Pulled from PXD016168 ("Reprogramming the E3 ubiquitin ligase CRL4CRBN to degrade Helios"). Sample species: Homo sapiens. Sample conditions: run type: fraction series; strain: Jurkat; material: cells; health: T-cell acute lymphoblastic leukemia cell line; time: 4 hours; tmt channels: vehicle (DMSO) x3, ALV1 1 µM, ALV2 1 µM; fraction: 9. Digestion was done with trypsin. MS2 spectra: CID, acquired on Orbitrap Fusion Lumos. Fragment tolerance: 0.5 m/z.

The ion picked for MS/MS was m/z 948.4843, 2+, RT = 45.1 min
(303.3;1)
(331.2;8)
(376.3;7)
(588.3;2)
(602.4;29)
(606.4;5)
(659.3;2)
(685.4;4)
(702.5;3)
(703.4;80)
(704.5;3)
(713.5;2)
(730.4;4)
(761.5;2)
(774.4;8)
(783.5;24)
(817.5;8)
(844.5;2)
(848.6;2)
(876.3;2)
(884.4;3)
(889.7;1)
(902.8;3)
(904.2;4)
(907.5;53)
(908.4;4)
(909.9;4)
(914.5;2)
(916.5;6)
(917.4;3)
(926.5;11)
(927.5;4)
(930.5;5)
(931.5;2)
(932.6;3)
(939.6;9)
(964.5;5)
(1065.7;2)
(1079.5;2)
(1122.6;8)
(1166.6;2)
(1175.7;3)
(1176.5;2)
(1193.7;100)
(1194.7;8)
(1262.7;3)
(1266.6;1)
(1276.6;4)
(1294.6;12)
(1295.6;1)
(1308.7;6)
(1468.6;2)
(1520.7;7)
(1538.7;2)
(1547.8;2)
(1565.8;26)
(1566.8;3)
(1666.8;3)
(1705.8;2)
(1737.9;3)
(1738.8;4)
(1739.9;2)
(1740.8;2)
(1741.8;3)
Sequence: (tmt)-TPC(cam)N(deam)AGTFSQPEK(tmt) [very strong]
Modified residues: a TMT 6/10/11-plex tag on the N-terminus, carbamidomethylation on C3, deamidation on N4 and a TMT 6/10/11-plex tag on K13 | Chemical formula: C76[13C]8H132N18[15N]2O27S | Theoretical neutral mass: 1894.9501 Da | Bond coverage: 10 of 12 | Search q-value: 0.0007 | Protein: Mitotic checkpoint protein BUB3 (BUB3, O43684) | Position in protein: 127-139 | Protein's organism: Homo sapiens | Measured neutral mass: 1894.954 Da | Residues whose order the peaks leave open: P2-C3, P11-E12
Explained peaks:
* 1193.7 = y_9
* 703.4 = b_4
* 602.4 = y_3
* 1565.8 = y_12
* 783.5 = y_12++
* 1294.6 = b_10
* 939.6 = p-H2O++
* 331.2 = b_1
* 1194.7 = y_9 13C
* 817.5 = y_5
* 1122.6 = y_8
* 774.4 = b_5
* 376.3 = y_1
* 1520.7 = b_12
* 1308.7 = y_10
* 964.5 = y_6
* 1276.6 = b_10-H2O
* 685.4 = b_4-H2O
* 730.4 = y_4
* 932.6 = b_7
* 704.5 = b_4 13C
* 1175.7 = y_9-H2O
* 1566.8 = y_12 13C
* 1065.7 = y_7
* 588.3 = b_3
* 1166.6 = b_9
* 1079.5 = b_8
* 1547.8 = y_12-H2O
* 914.5 = b_7-H2O
* 1295.6 = b_10 13C
* 303.3 = a_1